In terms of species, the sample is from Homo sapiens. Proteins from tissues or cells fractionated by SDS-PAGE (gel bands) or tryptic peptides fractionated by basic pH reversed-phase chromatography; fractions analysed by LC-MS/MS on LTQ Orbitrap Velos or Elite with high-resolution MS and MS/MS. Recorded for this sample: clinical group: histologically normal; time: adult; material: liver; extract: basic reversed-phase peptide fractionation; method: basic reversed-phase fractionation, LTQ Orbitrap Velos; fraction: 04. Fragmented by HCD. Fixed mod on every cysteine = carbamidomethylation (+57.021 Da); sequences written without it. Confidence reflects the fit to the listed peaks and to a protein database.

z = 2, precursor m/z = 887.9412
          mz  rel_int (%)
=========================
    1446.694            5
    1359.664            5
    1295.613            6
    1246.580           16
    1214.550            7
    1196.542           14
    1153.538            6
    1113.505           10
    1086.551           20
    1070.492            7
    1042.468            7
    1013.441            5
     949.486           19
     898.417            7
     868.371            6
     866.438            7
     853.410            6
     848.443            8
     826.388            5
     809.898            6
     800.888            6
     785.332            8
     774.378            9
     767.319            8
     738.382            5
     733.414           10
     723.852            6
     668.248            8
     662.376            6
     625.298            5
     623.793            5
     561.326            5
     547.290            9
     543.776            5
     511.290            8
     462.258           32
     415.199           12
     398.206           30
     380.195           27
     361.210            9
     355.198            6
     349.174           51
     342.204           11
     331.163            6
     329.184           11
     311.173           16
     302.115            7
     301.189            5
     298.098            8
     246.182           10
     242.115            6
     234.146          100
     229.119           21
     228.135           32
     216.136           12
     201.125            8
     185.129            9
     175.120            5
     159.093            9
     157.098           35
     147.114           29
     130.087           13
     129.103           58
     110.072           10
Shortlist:
#1 [Carbamyl]-IATSLCHTDATVIDSK (secure, 99%)
Modified residues: carbamylation on the N-terminus
Bond coverage: 15 of 15
Protein: All-trans-retinol dehydrogenase [NAD(+)] ADH4 (ADH4, P08319)
Taxon: Homo sapiens
Order not fixed by the main ion series: none
Matched peaks: y2+ 234.146, a1+ 129.103, y3+ 349.174, b1+ 157.098, y4+ 462.258, b2+ 228.135, b4-H2O+ 398.206, y1+ 147.114, internal ID 229.119, y10+ 1086.551, y9+ 949.486, y11+ 1246.580, b3-H2O+ 311.173, b11-H2O+ 1196.542, y1-NH3+ 130.087, y2-H2O+ 216.136, b3+ 329.184, immonium H 110.072, b10+ 1113.505, y7+ 733.414, y14++ 774.378, internal SL 201.125, y8+ 848.443, b5-H2O+ 511.290, internal CH 298.098, b11+ 1214.550, b9+ 1042.468, y15++ 809.898, y3-H2O+ 331.163, b12-H2O+ 1295.613, y6+ 662.376, y15-H2O++ 800.888, y13++ 723.852, y11++ 623.793, y13+ 1446.694, b7+ 826.388, a3+ 301.189, y10++ 543.776, y5+ 561.326, y12+ 1359.664